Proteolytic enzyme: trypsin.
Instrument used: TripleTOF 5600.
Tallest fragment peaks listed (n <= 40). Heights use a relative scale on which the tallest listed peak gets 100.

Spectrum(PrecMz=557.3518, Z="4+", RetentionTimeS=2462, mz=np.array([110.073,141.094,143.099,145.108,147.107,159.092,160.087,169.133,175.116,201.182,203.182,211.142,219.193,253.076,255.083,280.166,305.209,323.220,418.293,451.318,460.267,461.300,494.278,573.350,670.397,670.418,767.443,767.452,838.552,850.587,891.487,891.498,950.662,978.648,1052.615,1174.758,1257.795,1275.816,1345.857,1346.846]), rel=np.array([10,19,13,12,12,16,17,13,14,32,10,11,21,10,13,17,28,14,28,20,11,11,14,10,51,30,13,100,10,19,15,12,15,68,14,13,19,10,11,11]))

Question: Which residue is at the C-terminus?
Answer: Arginine [R].

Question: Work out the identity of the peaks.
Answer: 175.116 -> y1 +R, 460.267 -> y3 +WV, 573.350 -> y4 +L, 670.397 -> y5 +P, 767.452 -> y6 +P, 1052.615 -> y9 +TAL, 418.293 -> b1 +[+304.2054]-I, 850.587 -> b2 +K[+304.2054], 978.648 -> b3 +Q, 1174.758 -> b5 +PV, 1275.816 -> b6 +T, 1346.846 -> b7 +A, 1257.795 -> b6-H2O, 950.662 -> a3, 211.142 -> internal LP, 159.092 -> Imm-W, 305.209 -> intact tag

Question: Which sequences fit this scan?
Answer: [+304.2054]-IK[+304.2054]QPVTALPPLWVR - 0.99

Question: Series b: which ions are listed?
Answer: b1, b2, b3, b5, b6 and b7.

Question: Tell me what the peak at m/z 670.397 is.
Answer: m/z 670.397 is assigned as y5, that is, the last 5 residues (PLWVR), charge 1+.

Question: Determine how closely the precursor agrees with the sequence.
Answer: Referenced to the computed m/z of 557.3541, the error is -4.2 ppm.